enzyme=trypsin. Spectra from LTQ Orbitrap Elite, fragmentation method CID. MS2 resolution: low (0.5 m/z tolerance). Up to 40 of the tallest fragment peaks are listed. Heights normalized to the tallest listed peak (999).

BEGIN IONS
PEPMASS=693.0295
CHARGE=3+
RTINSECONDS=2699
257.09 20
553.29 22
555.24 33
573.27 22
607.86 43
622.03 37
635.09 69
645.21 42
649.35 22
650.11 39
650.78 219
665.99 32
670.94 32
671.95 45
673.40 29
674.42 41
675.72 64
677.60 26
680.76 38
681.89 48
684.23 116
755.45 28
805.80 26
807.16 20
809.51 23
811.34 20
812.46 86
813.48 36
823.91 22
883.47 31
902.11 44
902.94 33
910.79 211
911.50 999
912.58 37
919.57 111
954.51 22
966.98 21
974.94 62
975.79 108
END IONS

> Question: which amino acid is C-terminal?
Lysine, written K.

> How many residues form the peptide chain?
A total of 17 residues.

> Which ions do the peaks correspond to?
y5 at 673.40 | y10++ at 635.09 | y13++ +NID at 805.80 | y15++ +PL at 910.79 | y16++ +K at 974.94 | y16+++ at 650.78 | b2 +KK at 257.09 | b7 at 809.51 | b8-H2O at 954.51

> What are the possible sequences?
#1 KKPLNIDYMGEDQLREK (99%)

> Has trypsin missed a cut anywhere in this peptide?
Yes: after K1 and R15 (2 in all).

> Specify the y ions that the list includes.
y5, y10, y13, y15 and y16.

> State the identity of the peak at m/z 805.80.
The annotation at m/z 805.80 is y13++, which stands for the last 13 residues (NIDYMGEDQLREK), charge 2+.

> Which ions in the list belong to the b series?
b2 and b7.